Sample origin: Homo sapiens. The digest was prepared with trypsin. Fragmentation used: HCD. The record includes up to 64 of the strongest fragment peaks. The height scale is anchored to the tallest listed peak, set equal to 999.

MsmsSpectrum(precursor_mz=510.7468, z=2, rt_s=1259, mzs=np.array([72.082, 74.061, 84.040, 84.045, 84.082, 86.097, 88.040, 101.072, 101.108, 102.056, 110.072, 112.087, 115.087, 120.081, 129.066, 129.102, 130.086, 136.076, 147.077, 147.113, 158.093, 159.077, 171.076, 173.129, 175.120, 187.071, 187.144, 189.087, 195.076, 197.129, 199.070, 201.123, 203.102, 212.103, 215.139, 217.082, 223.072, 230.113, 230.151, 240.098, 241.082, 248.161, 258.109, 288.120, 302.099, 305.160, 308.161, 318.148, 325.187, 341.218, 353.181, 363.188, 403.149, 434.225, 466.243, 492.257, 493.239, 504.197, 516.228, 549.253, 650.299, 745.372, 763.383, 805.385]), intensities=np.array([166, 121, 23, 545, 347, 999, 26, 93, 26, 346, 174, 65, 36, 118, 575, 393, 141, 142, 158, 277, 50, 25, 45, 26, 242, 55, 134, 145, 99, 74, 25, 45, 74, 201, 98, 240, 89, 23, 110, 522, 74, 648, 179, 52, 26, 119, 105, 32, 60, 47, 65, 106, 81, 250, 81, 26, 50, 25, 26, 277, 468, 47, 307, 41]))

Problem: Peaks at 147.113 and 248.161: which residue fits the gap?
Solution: The gap amounts to 101.048; the matching residue is threonine (T) at residue mass 101.048.

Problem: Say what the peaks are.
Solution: 147.113 y_1; 248.161 y_2; 363.188 y_3; 434.225 y_4; 549.253 y_5; 650.299 y_6; 763.383 y_7; 258.109 b_2; 129.102 y_1-H2O; 130.086 y_1-NH3; 230.151 y_2-H2O; 745.372 y_7-H2O; 240.098 b_2-H2O; 241.082 b_2-NH3; 353.181 b_3-H2O; 102.056 a_1; 230.113 a_2; 159.077 DA-CO internal; 187.071 DA internal; 187.144 LT-CO internal; 189.087 TD-CO internal; 197.129 LT-H2O internal; 199.070 TD-H2O internal; 215.139 LT internal; 217.082 TD internal; 288.120 TDA internal; 302.099 DAD internal; 403.149 TDAD internal; 74.061 imm T; 84.045 imm E-H2O; 84.082 imm K-NH3; 86.097 imm L/I; 88.040 imm D; 101.072 imm Q; 101.108 imm K

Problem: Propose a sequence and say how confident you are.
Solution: EQLTDADTK
Posterior probability: 0.99

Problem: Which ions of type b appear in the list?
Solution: b2.

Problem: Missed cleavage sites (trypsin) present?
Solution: There are none.